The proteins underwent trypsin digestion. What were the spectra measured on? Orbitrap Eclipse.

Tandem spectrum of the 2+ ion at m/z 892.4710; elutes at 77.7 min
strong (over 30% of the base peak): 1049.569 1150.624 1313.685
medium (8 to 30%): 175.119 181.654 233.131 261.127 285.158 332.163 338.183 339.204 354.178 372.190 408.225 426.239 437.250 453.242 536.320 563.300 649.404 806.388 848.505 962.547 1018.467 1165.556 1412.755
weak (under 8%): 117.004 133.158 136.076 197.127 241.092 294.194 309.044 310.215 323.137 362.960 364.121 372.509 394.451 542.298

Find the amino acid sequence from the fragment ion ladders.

The precursor ion (m/z 892.4710, charge 2+) has a neutral mass of 1782.927 Da.

Series: y; read from: C-terminus; start: water plus a proton (19.018):
y1 175.119: +156.101 = R
y2 338.183: +163.064 = Y
y3 437.250: +99.067 = V
y4 536.320: +99.070 = V
y5 649.404: +113.084 = L/I
y7 848.505: +199.101 = a gap (could be A + Q, in either order)
y8 962.547: +114.042 = N
y9 1049.569: +87.022 = S
y10 1150.624: +101.055 = T
y11 1313.685: +163.061 = Y
y12 1412.755: +99.070 = V
Interval from the last y ion to the full peptide (MH+): 371.18 = an unread stretch

b ions, from the N-terminus, starting at a proton (1.007):
b? 285.158: +284.151 = a gap (could be Q + R, in either order)
b? 372.190: +87.032 = S

Together the steps give <284.151>SVYTSN<199.101>LVVYR, with each open stretch written as its mass. Mass does not tell L from I, so L stands for either.

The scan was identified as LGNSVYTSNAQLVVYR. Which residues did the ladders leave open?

- LGN: calculated 284.148, observed 284.151
- AQ: calculated 199.096, observed 199.101
Total: 1782.926 Da calculated, 1782.927 Da from the precursor.

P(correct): 0.99
Explained peaks: 1313.685 y11 | 1150.624 y10 | 1049.569 y9 | 962.547 y8 | 175.119 y1 | 437.250 y3 | 372.190 b4 | 354.178 b4-H2O | 338.183 y2 | 848.505 y7 | 1412.755 y12 | 649.404 y5 | 285.158 b3 | 536.320 y4 | 453.242 b5-H2O | 136.076 immonium Y